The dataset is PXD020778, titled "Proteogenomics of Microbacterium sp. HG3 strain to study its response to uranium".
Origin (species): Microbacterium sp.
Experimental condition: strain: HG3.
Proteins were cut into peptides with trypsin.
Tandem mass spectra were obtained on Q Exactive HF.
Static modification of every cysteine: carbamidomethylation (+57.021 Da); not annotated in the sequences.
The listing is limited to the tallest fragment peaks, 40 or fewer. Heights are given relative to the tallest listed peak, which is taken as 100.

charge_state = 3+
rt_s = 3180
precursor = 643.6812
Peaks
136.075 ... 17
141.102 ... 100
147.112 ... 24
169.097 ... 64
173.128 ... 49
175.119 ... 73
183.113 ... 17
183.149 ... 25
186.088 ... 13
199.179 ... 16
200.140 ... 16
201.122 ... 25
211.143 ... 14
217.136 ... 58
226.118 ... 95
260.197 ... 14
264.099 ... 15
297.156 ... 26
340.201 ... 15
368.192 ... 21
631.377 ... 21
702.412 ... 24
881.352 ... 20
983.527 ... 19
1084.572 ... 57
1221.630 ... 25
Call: APQAAGVIHTDFEKGFIK
Assignment confidence: highly likely
Mods: none | Elemental formula: C89H137N23O25 | Monoisotopic mass: 1928.0156 Da | Precursor error: +3.2 ppm | Explained intensity: 53% | Bonds covered: 8 of 17 | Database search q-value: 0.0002
Fragment matches: 141.10 a(2); 226.12 internal-PQ; 169.10 b(2); 1084.57 y(9); 297.16 b(3); 1221.63 y(10); 147.11 y(1); 368.19 b(4); 983.53 y(8); 340.20 a(4); 260.20 y(2)